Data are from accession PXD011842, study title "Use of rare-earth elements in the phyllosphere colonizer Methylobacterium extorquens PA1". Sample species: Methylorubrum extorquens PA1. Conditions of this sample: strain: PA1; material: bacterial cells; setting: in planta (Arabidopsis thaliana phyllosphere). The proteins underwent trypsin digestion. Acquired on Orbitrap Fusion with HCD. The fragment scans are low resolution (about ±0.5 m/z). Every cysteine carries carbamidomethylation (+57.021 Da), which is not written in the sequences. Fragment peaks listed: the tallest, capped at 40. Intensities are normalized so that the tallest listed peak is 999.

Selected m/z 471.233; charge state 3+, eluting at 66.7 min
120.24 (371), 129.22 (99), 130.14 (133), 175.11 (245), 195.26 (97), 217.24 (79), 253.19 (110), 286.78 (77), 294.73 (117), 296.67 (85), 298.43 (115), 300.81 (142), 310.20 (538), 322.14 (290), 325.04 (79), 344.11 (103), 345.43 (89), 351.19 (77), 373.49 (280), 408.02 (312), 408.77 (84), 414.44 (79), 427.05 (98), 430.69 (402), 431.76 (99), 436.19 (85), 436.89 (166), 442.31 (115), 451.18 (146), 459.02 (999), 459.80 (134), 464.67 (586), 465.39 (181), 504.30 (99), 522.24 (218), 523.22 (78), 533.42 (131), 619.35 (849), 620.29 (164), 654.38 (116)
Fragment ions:
m/z 175.11: y1 +R
m/z 322.14: y2 +F
m/z 451.18: y3 +E
m/z 522.24: y4 +A
m/z 310.20: y5^2 +P
m/z 436.89: b8-H2O^2
m/z 619.35: y5 or b11^2
m/z 465.39: p-H2O^3
m/z 120.24: imm(F)
Possible sequences:
  STQSFEIPAEFR [99%]
Modified residues: none
Chemical formula: C63H94N16O21
Calculated monoisotopic mass: 1410.6779 Da
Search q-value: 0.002
Order not fixed by the main ion series: S1-I7